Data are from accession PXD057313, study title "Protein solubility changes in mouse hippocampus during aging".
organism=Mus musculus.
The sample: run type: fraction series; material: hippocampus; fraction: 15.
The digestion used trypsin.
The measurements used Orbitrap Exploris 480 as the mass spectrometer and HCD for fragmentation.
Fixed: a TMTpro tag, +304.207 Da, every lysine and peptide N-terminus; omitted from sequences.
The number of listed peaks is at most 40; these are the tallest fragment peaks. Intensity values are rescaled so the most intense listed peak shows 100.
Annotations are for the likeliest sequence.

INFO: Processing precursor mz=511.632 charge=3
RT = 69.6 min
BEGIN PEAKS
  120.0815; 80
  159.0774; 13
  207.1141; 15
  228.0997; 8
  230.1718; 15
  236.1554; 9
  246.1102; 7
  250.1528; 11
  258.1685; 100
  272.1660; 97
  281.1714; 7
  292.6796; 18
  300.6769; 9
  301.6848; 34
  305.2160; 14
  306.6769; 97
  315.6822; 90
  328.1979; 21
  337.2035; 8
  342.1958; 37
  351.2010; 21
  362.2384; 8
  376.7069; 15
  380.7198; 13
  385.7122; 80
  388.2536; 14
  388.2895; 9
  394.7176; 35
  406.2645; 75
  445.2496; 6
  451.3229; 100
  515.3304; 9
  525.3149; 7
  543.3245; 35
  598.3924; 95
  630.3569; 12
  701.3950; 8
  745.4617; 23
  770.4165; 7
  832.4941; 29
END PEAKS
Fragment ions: 451.3229 = y1 +K; 598.3924 = y2 +F; 745.4617 = y3 +F; 832.4941 = y4 +S; 406.2645 = b1 +T; 543.3245 = b2 +H; 272.1660 = b2(2+); 630.3569 = b3 +S; 315.6822 = b3(2+); 701.3950 = b4 +A; 351.2010 = b4(2+); 394.7176 = b5(2+) +S; 525.3149 = b2-H2O; 306.6769 = b3-H2O(2+); 342.1958 = b4-H2O(2+); 770.4165 = b5-H2O; 385.7122 = b5-H2O(2+); 515.3304 = a2; 159.0774 = int(SA); 228.0997 = int(SAS-H2O); 246.1102 = int(SAS); 120.0815 = immonium F; 305.2160 = intact tag
Rank 1: THSASFFK (near certain)
Modified residues: only the fixed ones; Molecular formula: C59[13C]14H111N13[15N]4O18; Monoisotopic mass: 1531.8644 Da; Backbone bonds with an ion: 7 of 7; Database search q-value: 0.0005; Precursor neutral mass: 1531.874 Da; Residues whose order the peaks leave open: none